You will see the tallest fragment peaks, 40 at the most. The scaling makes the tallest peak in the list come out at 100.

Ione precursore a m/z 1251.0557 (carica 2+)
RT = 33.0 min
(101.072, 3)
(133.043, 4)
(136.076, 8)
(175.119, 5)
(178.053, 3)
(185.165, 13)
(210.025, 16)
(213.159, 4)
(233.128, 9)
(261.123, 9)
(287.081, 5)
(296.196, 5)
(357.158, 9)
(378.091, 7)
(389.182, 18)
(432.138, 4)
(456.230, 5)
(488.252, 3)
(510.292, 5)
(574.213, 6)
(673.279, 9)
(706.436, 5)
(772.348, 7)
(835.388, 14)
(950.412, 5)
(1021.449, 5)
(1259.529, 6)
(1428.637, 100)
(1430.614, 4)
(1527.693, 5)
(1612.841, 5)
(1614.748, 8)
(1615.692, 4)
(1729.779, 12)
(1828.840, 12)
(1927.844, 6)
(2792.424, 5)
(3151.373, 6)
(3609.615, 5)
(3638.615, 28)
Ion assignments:
175.12  y1
835.39  y7
950.41  y8
1021.45  y9
1428.64  y12
1527.69  y13
1614.75  y14
1729.78  y15
1828.84  y16
378.09  b3
574.21  b5
673.28  b6
772.35  b7
296.20  internal PVV
357.16  internal C(+57.02)PV
456.23  internal C(+57.02)PVV
510.29  internal PVVVN(+0.98)
101.07  immonium Q
133.04  immonium C(cam)
136.08  immonium Y
Best candidate: GC(+57.02)C(+57.02)PVVVN(+0.98)SVPFYADAQGC(+57.02)FPR
ID confidence: almost certain
Chemical formula: C109H161N29O33S3; Taxon: Acanthamoeba castellanii; Neutral mass: 2500.097 Da

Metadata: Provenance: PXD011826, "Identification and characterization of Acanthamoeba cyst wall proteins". The sample analysed here came from Acanthamoeba castellanii str. Neff. The sample: strain: Neff; material: purified mature cyst walls. The proteins had been digested by trypsin.